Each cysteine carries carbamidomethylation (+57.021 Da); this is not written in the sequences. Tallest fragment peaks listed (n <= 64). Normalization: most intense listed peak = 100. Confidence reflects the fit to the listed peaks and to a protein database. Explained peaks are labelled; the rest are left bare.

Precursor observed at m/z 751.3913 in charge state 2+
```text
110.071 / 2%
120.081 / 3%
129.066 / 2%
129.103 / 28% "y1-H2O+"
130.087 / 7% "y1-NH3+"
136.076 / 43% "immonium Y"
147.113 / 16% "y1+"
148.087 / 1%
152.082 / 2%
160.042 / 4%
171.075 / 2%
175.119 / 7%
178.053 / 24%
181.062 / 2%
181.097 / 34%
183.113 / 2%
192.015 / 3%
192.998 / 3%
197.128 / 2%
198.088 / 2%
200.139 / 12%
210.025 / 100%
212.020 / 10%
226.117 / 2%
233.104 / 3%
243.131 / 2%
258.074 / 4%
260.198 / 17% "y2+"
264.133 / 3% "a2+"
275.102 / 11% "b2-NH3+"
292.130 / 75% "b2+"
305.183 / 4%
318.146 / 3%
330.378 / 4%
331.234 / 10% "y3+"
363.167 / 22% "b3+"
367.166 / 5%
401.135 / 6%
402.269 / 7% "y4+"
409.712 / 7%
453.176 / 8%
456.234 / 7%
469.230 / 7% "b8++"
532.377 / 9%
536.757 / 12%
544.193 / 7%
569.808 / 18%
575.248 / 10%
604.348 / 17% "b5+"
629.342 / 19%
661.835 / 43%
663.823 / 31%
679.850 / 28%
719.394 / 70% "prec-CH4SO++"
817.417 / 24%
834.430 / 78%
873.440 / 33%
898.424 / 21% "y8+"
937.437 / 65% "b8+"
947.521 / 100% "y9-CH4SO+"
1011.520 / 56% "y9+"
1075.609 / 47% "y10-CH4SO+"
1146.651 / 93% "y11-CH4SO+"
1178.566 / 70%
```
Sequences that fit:
1. YQAKLDAM[Oxidation]YAAIK, confident, 99%
Formula: C68H108N16O20S
Calculated monoisotopic mass: 1500.7647 Da
Precursor error: +2.3 ppm
Intensity explained: 52%
Cleavages seen: 9 of 12
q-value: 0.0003
Protein match: Long-chain-fatty-acid--CoA ligase (CHLRE_13g566650v5, A0A2K3CZB0)
Neutral mass: 1500.768 Da
Stretches of unproven order: Y1-Q2, D6-M8

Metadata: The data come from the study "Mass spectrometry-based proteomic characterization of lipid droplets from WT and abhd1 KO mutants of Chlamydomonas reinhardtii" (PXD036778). Source organism: Chlamydomonas reinhardtii. Recorded for this sample: material: isolated lipid droplets; treatment: nitrogen starvation; genotype: wild type. The digesting enzyme was trypsin. Data were collected on Q Exactive HF.